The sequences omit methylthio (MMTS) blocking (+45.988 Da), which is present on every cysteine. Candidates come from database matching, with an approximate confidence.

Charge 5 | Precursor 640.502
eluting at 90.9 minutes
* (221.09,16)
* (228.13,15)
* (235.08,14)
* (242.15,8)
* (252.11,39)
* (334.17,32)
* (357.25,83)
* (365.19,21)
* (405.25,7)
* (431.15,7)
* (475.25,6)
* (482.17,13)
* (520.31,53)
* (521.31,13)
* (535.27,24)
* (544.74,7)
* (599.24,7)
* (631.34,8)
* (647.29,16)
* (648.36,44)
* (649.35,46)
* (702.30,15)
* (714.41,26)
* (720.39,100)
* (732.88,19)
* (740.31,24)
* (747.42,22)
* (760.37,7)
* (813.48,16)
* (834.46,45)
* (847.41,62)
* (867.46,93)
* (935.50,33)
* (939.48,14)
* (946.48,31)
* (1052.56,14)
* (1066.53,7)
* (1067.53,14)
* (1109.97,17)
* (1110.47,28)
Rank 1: NHLHM(+15.99)SSHQLKNEESGEEDIFAEYPIK
Match confidence: 90%
PTMs: oxidation on M5; Cleavages seen: 9 of 26; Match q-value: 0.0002; Taxon: Saccharomyces cerevisiae
What each peak is: 235.08 (b2-NH3) | 242.15 (int(QL)) | 252.11 (b2) | 357.25 (y3) | 365.19 (b3) | 520.31 (y4) | 544.74 (b9^2) | 631.34 (y5-H2O) | 649.35 (y5) | 720.39 (y6) | 740.31 (b19^3) | 867.46 (y7) | 1109.97 (b19^2) | 1110.47 (b19^2 M+1)

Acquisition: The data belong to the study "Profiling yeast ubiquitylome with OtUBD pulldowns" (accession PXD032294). Sample species: Saccharomyces cerevisiae. Experimental condition: material: whole cell lysate, affinity pulldown eluate; medium: YPD; time: mid-exponential phase. The peptides result from digestion with trypsin. Source instrument: Q Exactive.